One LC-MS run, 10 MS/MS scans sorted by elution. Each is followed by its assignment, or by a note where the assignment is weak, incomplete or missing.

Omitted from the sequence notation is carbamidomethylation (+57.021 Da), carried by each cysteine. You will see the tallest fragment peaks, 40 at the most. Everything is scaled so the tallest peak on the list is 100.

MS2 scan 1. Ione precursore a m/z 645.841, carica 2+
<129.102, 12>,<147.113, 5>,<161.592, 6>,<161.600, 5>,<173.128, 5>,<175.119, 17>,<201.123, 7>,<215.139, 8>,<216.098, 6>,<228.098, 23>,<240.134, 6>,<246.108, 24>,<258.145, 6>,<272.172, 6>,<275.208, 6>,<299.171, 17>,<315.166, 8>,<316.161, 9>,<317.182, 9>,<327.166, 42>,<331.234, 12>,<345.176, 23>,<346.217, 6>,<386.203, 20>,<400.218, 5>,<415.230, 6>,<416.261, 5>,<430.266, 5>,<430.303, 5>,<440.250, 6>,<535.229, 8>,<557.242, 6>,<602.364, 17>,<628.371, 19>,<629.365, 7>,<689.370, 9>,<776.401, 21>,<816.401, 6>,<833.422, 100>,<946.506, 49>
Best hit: SGTVIGSSNAK(+114.04)R (high, 99%)
Calculated monoisotopic mass: 1289.6688 Da; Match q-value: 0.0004
Interpreted peaks:
173.128: internal-TV-CO
175.119: y(1)
201.123: internal-TV
228.098: b(3)-H2O
240.134: internal-GTV-H2O
246.108: b(3)
258.145: internal-GTV
317.182: a(4)
327.166: b(4)-H2O
345.176: b(4)
440.250: b(5)-H2O
689.370: y(5)
776.401: y(6)
816.401: y(7)-NH3
833.422: y(7)
946.506: y(8)

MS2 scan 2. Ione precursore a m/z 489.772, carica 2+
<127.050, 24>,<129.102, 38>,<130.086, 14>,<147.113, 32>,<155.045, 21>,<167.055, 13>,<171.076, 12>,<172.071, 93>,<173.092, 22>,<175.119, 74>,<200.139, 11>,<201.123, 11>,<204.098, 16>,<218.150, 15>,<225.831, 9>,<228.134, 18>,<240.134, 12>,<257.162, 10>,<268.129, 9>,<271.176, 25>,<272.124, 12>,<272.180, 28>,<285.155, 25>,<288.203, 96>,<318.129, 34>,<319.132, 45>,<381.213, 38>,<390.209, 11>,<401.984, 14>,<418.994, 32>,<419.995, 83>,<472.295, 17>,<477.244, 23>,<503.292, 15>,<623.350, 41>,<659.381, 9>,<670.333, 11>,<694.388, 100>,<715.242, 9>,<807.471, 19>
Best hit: GNIAK(+114.04)YAK (high, 99%)
Calculated monoisotopic mass: 977.5294 Da; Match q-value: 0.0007
Interpreted peaks:
129.102: y(1)-H2O
130.086: y(1)-NH3
147.113: y(1)
155.045: b(2)-NH3
172.071: b(2)
200.139: y(2)-H2O
201.123: y(2)-NH3
218.150: y(2)
257.162: a(3)
268.129: b(3)-NH3
285.155: b(3)
381.213: y(3)
477.244: internal-AK(+114.04)Y
623.350: y(4)
694.388: y(5)
807.471: y(6)

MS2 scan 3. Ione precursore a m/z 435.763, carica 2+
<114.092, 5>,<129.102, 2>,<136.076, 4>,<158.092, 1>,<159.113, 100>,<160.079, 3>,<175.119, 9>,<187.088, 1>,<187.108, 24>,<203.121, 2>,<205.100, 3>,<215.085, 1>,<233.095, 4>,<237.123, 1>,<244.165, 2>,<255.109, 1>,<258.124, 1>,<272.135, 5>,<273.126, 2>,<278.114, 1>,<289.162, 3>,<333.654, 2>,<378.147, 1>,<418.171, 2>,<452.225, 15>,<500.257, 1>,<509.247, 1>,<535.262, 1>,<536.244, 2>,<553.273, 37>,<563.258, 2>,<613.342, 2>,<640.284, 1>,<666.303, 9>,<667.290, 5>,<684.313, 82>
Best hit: IQAWKPK (low, 60%)
Interpreted peaks:
129.102: y(1)-H2O
244.165: y(2)

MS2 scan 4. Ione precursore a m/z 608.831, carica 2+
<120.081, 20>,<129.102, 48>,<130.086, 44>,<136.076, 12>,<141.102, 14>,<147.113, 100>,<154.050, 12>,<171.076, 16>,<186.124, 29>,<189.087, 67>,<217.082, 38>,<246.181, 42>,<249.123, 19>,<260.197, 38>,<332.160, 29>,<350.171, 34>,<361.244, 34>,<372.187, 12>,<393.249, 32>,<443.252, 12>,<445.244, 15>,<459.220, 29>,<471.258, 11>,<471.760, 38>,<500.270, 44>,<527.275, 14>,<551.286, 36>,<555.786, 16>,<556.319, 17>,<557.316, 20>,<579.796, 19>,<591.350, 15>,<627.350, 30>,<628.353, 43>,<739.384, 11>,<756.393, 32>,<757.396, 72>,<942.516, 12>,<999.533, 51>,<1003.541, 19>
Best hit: NVSK(+114.04)EVADLK (fairly high, 90%)
Calculated monoisotopic mass: 1215.6459 Da; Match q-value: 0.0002
Interpreted peaks:
129.102: y(1)-H2O
130.086: y(1)-NH3
147.113: y(1)
186.124: a(2)
260.197: y(2)
1003.541: y(8)

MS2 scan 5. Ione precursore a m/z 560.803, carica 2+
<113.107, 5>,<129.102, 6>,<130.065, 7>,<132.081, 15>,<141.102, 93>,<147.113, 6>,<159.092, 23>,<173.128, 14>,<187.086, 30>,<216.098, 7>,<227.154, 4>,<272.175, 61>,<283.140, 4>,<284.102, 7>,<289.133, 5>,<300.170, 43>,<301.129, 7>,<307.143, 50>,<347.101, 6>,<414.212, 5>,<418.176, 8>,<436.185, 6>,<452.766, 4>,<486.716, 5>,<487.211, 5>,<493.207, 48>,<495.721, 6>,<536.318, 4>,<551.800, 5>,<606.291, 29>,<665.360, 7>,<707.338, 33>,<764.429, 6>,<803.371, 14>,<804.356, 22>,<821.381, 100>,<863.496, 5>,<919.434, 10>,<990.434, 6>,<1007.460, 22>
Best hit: QEVVEYVVR (fairly high, 90%)
Calculated monoisotopic mass: 1119.5924 Da; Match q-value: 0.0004
Interpreted peaks:
536.318: y(4)
551.800: parent-H2O++
665.360: y(5)
764.429: y(6)
863.496: y(7)
Probably mixed in: LWNTLGECK (2+), giving y(1) 147.113, b(2) 300.170, y(2) 307.143, b(3) 414.212, y(3) 436.185, y(4) 493.207, y(5) 606.291, y(6) 707.338, y(7) 821.381, y(8) 1007.460

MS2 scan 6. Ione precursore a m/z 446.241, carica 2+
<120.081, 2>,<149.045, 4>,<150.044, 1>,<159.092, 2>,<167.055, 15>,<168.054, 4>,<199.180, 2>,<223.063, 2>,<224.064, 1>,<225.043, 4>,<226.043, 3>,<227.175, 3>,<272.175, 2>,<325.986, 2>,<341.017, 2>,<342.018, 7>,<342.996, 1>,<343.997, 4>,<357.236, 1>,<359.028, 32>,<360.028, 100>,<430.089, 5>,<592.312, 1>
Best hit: WLIATCK (low, 60%)
Interpreted peaks:
159.092: immonium W
272.175: a(2)
592.312: y(5)

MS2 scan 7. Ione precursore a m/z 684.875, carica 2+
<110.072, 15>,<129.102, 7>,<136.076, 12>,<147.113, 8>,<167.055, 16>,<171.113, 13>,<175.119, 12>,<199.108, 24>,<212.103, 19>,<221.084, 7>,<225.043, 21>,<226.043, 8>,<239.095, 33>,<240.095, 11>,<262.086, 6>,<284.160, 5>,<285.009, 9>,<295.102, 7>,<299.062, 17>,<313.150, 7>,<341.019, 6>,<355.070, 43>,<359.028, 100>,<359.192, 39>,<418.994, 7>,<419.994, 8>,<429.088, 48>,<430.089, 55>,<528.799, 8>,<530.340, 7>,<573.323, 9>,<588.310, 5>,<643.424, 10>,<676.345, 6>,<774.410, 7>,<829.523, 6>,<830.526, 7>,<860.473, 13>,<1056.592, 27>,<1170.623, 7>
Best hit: TPNPVSTVTLPDK (high, 99%)
Calculated monoisotopic mass: 1367.7296 Da; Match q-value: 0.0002
Interpreted peaks:
129.102: y(1)-H2O
147.113: y(1)
171.113: a(2)
199.108: b(2)
284.160: internal-PVS
313.150: b(3)
359.192: y(3)
528.799: y(10)++
573.323: y(5)
860.473: y(8)
1056.592: y(10)

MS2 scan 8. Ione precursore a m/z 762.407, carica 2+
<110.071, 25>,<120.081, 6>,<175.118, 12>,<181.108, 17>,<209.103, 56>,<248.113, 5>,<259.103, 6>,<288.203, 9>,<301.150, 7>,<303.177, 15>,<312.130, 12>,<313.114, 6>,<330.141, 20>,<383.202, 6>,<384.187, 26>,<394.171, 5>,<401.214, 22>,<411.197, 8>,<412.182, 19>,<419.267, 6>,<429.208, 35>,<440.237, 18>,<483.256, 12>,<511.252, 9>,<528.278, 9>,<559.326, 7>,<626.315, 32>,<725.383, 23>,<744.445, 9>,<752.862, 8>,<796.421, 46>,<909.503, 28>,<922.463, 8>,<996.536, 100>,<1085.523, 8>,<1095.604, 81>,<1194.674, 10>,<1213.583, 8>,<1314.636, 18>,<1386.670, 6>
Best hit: AGSNVVSLAVWHGAR (high, 99%)
Calculated monoisotopic mass: 1522.8005 Da; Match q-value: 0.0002
Interpreted peaks:
110.071: immonium H
175.118: y(1)
259.103: internal-GSN
301.150: internal-SNV
303.177: y(3)
312.130: b(4)-H2O
313.114: b(4)-NH3
330.141: b(4)
401.214: a(5)
411.197: b(5)-H2O
412.182: b(5)-NH3
429.208: b(5)
440.237: y(4)
511.252: b(6)-NH3
528.278: b(6)
626.315: y(5)
725.383: y(6)
796.421: y(7)
909.503: y(8)
996.536: y(9)
1095.604: y(10)
1194.674: y(11)

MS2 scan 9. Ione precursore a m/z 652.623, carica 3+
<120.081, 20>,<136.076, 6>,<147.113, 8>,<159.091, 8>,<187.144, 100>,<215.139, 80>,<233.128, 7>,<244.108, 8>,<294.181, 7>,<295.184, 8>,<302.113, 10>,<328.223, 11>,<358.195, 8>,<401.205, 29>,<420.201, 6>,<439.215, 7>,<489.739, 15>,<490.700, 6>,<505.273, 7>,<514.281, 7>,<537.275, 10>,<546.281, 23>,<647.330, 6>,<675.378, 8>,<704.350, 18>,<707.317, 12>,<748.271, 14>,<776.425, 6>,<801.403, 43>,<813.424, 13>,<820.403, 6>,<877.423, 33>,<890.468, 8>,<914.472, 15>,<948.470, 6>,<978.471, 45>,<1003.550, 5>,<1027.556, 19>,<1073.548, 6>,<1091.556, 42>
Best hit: EGM(+15.99)HYNPYFPGGGIGMGR (fairly high, 90%)
Calculated monoisotopic mass: 1954.8454 Da; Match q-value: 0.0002
Interpreted peaks:
120.081: immonium F
136.076: immonium Y
401.205: y(9)++
420.201: y(4)
647.330: y(7)
704.350: y(8)
748.271: b(6)
801.403: y(9)
948.470: y(10)

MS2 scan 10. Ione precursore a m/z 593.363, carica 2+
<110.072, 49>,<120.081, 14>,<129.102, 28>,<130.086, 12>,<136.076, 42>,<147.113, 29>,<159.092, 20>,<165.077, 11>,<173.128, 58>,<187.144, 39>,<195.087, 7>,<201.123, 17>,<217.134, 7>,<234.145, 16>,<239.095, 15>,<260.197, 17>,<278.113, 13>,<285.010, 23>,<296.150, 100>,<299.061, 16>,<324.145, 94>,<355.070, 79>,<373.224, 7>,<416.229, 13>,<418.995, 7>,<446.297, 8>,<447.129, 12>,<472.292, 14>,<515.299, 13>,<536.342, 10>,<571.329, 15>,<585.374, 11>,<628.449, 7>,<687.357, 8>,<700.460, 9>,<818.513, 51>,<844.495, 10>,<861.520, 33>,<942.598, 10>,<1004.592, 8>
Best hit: SGVK(+114.04)DLLVLK (fairly high, 90%)
Calculated monoisotopic mass: 1184.7129 Da; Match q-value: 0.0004
Interpreted peaks:
129.102: y(1)-H2O
130.086: y(1)-NH3
147.113: y(1)
260.197: y(2)
700.460: y(6)
942.598: y(7)

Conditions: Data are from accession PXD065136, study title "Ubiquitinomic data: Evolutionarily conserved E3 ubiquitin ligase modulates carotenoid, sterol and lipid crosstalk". This sample is of Phaffia rhodozyma origin. Conditions of this sample: strain: CBS 6938; genotype: wild type; material: cells; time: 12 h culture; extract: K-ε-GG ubiquitin remnant peptide enrichment. Peptides were generated by digestion with trypsin. Run on Q Exactive HF-X, fragmented with HCD.